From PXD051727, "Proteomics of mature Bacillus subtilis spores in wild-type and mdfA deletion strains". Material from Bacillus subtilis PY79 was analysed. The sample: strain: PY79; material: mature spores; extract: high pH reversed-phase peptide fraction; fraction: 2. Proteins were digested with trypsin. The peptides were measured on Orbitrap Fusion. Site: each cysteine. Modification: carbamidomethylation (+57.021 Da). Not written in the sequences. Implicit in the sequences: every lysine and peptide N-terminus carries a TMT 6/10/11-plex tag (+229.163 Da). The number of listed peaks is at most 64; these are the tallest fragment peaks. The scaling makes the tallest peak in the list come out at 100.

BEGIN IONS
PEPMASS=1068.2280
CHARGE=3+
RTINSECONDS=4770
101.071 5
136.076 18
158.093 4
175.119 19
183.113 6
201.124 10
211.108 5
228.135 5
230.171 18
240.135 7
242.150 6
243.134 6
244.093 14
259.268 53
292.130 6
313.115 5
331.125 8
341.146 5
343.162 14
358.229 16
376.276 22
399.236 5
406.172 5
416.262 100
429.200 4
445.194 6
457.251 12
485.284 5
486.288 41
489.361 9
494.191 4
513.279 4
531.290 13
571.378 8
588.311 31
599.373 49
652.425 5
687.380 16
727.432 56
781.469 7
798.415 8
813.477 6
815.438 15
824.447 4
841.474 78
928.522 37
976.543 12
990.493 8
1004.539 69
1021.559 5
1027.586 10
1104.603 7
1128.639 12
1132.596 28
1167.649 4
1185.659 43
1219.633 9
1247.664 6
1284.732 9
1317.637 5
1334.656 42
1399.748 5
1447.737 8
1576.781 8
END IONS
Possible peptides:
1) QQIQNYQSDIEVQDVGTVIQVGDGIAR 99%
Formula: C134[13C]4H225N38[15N]O48
Theoretical neutral mass: 3201.6469 Da
Matched intensity: 86%
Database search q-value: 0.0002
From protein: ATP synthase subunit alpha (atpA, P37808)
Residues: 14-40
Protein's organism: Bacillus subtilis
Order taken from the database: V12-Q13, G24-A26
Matched peaks: y1 +R 175.12 | y4 +GIA 416.26 | y5 +D 531.29 | y6 +G 588.31 | y7 +V 687.38 | y8 +Q 815.44 | y9 +I 928.52 | y10 +V 1027.59 | y11 +T 1128.64 | y12 +G 1185.66 | y13 +V 1284.73 | y14 +D 1399.75 | b1 +Q 358.23 | b2 +Q 486.29 | b3 +I 599.37 | b4 +Q 727.43 | b5 +N 841.47 | b6 +Y 1004.54 | b7 +Q 1132.60 | b8 +S 1219.63 | b9 +D 1334.66 | b10 +I 1447.74 | b11 +E 1576.78 | y1-NH3 158.09 | y4-NH3 399.24 | y5-H2O 513.28 | y8-NH3 798.42 | y12-H2O 1167.65 | b5-NH3 824.45 | b9-NH3 1317.64 | a3 571.38 | a5 813.48 | a6 976.54 | a7 1104.60 | int. TV-H2O 183.11 | int. TV 201.12 | int. VQ 228.14 | int. QI 242.15 | int. IE 243.13 | int. QD 244.09 | int. YQ 292.13 | int. QSD-H2O 313.12 | int. QSD 331.13 | int. VQD 343.16 | int. QNY 406.17 | int. SDIE 445.19 | int. YQSD 494.19 | Imm-Q 101.07 | Imm-Y 136.08 | tag ion 230.17